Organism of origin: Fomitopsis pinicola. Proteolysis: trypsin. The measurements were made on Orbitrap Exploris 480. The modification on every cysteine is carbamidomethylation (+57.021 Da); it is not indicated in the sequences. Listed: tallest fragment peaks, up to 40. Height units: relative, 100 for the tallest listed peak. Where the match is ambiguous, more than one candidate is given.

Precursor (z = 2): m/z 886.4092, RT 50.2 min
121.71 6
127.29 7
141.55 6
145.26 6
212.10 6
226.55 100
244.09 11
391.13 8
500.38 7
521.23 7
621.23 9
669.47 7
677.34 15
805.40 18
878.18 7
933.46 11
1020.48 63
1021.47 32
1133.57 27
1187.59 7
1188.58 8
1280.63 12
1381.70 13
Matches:
- DGAM(ox)TFISQGARPNYQ (0.99)
Modifications: oxidation on M4; Formula: C75H114N22O26S; Monoisotopic mass: 1770.7995 Da; Intensity explained: 51%; Precursor neutral mass: 1770.804 Da
What each peak is: y9 1020.48, y10 1133.57, y7 805.40, y5 677.34, y12 1381.70, y11 1280.63, b3 244.09, y8 933.46, b6-H2O 621.23, b4 391.13, y4 521.23, PN internal 212.10